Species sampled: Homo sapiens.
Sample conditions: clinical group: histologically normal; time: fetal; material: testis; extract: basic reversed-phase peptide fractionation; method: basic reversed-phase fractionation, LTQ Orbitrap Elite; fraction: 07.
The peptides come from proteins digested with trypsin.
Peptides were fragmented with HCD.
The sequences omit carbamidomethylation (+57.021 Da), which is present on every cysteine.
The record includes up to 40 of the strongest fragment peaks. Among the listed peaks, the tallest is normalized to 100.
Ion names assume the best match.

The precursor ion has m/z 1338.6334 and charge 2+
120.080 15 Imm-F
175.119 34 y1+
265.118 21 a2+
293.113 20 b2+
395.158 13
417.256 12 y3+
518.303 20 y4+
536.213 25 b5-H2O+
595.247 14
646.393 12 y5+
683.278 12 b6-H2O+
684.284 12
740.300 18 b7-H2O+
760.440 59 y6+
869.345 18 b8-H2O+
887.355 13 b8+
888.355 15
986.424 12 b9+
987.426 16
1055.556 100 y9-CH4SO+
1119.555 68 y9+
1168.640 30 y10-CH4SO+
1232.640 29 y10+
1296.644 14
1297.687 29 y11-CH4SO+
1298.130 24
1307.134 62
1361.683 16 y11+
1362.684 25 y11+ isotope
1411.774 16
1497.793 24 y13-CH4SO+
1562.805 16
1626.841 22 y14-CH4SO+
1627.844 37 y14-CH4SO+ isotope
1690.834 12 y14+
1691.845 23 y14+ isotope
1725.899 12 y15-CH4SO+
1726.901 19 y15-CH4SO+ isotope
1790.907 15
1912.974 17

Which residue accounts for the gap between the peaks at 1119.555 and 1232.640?
The difference is 113.085, which corresponds to leucine or isoleucine (L/I), residue mass 113.084.

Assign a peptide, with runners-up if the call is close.
1. EYFGGFGEVESIELPM[Oxidation]DNKTNKR	firm, 99%

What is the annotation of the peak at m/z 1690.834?
The signal at m/z 1690.834 is annotated y14+: the last 14 residues (ESIELPMDNKTNKR), charge 1+.

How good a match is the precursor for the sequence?
With a calculated m/z of 1338.6341, the error comes to -0.6 ppm.

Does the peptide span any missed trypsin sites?
The count is 2, after K19 and K22.

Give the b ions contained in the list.
b2, b8 and b9.